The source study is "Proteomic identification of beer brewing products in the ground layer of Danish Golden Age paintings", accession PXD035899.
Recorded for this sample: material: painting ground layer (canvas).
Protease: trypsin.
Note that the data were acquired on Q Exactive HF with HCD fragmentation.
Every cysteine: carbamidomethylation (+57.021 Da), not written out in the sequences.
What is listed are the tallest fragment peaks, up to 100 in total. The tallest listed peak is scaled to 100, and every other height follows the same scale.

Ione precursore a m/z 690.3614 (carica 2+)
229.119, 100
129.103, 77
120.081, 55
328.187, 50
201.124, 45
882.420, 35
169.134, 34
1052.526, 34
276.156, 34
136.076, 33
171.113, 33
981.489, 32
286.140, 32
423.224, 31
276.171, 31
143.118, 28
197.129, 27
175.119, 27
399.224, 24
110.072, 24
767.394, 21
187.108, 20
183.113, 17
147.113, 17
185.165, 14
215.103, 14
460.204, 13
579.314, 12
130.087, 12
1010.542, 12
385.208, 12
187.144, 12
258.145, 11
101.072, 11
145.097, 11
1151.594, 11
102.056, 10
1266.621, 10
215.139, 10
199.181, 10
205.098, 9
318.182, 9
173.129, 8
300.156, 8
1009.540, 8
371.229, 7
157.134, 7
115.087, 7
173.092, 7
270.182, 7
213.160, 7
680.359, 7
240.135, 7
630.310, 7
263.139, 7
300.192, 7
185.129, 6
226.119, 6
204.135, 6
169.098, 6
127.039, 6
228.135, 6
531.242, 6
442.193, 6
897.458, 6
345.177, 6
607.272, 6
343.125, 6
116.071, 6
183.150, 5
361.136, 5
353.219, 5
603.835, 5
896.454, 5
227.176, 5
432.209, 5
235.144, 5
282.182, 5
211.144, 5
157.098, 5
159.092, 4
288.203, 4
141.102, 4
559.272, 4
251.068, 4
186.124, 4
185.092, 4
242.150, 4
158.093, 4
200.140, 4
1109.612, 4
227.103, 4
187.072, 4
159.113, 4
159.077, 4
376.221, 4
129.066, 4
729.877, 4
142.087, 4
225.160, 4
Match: IDVAVDSTGVFKE
Assignment confidence: 0.99
Elemental formula: C61H98N14O22; Source protein: Glyceraldehyde-3-phosphate dehydrogenase 1 (TDH1, P00360); Location: 90-102; Neutral mass: 1378.708 Da; Cleavage: one end was not made by the enzyme; Residues whose order the peaks leave open: G9-V10, K12-E13
Ions assigned: Imm-E (102.056); Imm-F (120.081); a2 (201.124); b2 (229.119); y2-18 (258.145); VAV internal (270.182); y2 (276.156); DVA internal (286.140); a3 (300.192); b3 (328.187); STGV internal (345.177); DSTG internal (361.136); a4 (371.229); DVAV internal (385.208); b4 (399.224); y3 (423.224); y5 (579.314); y6 (680.359); y7 (767.394); y8 (882.420); y9 (981.489); y10 (1052.526); y11 (1151.594); y12 (1266.621)